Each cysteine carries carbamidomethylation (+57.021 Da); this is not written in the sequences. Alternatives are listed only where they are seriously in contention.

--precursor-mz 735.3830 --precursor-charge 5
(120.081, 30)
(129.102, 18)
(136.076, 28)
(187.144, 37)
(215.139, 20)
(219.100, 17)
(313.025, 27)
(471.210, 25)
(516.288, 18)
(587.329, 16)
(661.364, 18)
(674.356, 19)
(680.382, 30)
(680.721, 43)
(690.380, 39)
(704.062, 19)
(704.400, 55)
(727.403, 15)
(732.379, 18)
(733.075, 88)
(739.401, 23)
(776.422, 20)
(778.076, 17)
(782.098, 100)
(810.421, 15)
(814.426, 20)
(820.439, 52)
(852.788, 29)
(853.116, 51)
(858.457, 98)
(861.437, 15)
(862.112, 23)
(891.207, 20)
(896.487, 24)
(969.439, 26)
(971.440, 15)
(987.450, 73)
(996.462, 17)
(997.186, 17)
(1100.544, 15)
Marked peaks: 680.382 -> y19^3, 704.062 -> y20^3, 733.075 -> y21^3, 782.098 -> y22^3, 820.439 -> y23^3, 858.457 -> y24^3, 215.139 -> b2, 987.450 -> b9, 1100.544 -> b10, 129.102 -> y1-H2O, 896.487 -> y8-H2O, 969.439 -> b9-H2O, 187.144 -> a2, 120.081 -> imm F, 680.721 -> y19^3+i
Leading candidate: LTGFHETSNINDFSAGVANRSASIRIPRTVGQEK
P(correct): 90%
Mods: none | Chemical formula: C157H254N50O52 | Monoisotopic mass: 3671.8768 Da | Source protein: Glutamine synthetase (GLUL, P15104) | Position in protein: 300-333 | Organism: Homo sapiens | Precursor neutral mass: 3671.879 Da | Residues whose order the peaks leave open: L1-T2, G3-N9, G16-K34

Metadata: This sample is of Homo sapiens origin. Protein digestion was performed with trypsin. The peptide ions were fragmented by HCD.